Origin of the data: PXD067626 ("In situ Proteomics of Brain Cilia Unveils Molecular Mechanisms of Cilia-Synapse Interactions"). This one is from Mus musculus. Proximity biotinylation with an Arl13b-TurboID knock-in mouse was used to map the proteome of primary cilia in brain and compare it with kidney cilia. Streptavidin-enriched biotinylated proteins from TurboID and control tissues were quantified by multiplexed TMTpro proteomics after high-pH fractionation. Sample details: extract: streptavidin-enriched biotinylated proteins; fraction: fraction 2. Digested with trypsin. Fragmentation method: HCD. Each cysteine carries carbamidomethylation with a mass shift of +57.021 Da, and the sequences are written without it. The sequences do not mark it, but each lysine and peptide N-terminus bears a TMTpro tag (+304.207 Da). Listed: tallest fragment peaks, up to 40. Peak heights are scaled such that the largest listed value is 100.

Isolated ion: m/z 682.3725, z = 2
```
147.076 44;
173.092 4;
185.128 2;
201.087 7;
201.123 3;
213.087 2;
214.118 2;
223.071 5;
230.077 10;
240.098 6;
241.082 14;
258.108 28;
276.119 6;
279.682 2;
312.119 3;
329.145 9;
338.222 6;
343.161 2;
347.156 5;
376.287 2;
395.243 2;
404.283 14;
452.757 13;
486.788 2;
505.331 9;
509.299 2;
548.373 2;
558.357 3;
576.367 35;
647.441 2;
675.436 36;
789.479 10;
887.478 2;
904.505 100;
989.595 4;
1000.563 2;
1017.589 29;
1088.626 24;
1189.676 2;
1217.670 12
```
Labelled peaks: {"y1 +Q": 147.076, "y2 +E": 276.119, "y3 +A": 347.156, "b1 +V": 404.283, "b2 +T": 505.331, "b3 +A": 576.367, "b4 +V": 675.436, "b5 +N": 789.479, "b6 +D": 904.505, "b7 +I": 1017.589, "b8 +A": 1088.626, "b9 +E": 1217.670, "y2-H2O": 258.108, "y3-H2O": 329.145, "b3-H2O": 558.357, "b6-NH3": 887.478, "b7-NH3": 1000.563, "a1": 376.287, "a3": 548.373, "a4": 647.441, "a7": 989.595, "a9": 1189.676, "int. TA": 173.092, "int. IA": 185.128, "int. AE": 201.087, "int. VN": 214.118, "int. ND": 230.077, "int. NDI": 343.161}
Assignment: VTAVNDIAEQ
Confidence in the match: confident
Modified residues: only the fixed ones | Elemental formula: C52[13C]7H99N13[15N]2O21 | Precursor mass error: -0.8 ppm | Intensity explained: 87% | Protein: Spectrin beta chain (Sptbn2, Q68FG2) | Precursor neutral mass: 1362.730 Da | Cleavage: one end was not made by the enzyme | Residues whose order the peaks leave open: none